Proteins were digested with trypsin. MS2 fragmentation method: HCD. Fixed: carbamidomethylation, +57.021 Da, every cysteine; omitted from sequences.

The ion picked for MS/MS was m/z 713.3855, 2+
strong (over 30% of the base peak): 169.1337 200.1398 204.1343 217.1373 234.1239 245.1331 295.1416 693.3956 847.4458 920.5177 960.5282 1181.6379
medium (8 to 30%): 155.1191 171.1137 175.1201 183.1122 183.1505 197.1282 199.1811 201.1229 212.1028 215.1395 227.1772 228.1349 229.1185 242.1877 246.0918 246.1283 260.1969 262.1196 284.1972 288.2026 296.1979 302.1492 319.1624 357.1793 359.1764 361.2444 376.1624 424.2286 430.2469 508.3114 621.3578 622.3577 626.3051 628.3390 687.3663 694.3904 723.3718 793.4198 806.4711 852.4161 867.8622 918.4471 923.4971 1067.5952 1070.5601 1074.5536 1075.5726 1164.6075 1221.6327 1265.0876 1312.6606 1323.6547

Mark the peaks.
a2 217.1373
y2-18 242.1877
b2 245.1331
y2 260.1969
b3 359.1764
y3 361.2444
internal-NFN 376.1624
y4 508.3114
y5 622.3577
y6 693.3956
y7 806.4711
b8 918.4471
y8 920.5177
y9 1067.5952
y10-17 1164.6075
y10 1181.6379
y11 1312.6606

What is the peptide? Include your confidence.
IMNFNLANFTIK [very high, 99%]

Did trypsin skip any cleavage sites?
The peptide contains none.